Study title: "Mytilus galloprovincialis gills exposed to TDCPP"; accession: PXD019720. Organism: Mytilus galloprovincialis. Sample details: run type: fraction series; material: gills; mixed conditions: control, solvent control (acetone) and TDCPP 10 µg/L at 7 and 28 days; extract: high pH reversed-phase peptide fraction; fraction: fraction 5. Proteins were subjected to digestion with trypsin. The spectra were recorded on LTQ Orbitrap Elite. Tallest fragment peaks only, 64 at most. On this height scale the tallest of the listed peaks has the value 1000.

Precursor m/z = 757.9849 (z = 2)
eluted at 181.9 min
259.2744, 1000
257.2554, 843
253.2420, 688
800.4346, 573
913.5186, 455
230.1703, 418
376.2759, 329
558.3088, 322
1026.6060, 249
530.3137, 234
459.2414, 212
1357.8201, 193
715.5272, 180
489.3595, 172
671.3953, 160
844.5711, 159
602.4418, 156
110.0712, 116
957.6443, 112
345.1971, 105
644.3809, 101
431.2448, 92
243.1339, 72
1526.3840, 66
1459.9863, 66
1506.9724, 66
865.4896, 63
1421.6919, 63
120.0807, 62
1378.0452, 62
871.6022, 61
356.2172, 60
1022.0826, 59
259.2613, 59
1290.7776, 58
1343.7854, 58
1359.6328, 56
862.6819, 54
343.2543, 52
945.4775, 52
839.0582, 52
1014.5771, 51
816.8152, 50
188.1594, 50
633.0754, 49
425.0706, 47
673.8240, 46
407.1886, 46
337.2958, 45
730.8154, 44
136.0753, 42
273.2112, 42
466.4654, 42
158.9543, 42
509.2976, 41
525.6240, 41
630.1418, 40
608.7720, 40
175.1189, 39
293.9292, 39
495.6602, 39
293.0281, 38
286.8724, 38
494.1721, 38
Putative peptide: (tmt)-DNVIELIIK(tmt) (0.98)
Matched intensity: 43%
Bonds covered: 8 of 8
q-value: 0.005
Species: Mytilus galloprovincialis
Observed mass: 1513.955 Da
Stretches of unproven order: none
Peak annotations: 230.1703 is whole tag; 345.1971 is b1; 356.2172 is internal IEL; 376.2759 is y1; 431.2448 is a2; 459.2414 is b2; 489.3595 is y2; 530.3137 is a3; 558.3088 is b3; 602.4418 is y3; 671.3953 is b4; 715.5272 is y4; 800.4346 is b5; 844.5711 is y5; 913.5186 is b6; 1026.6060 is b7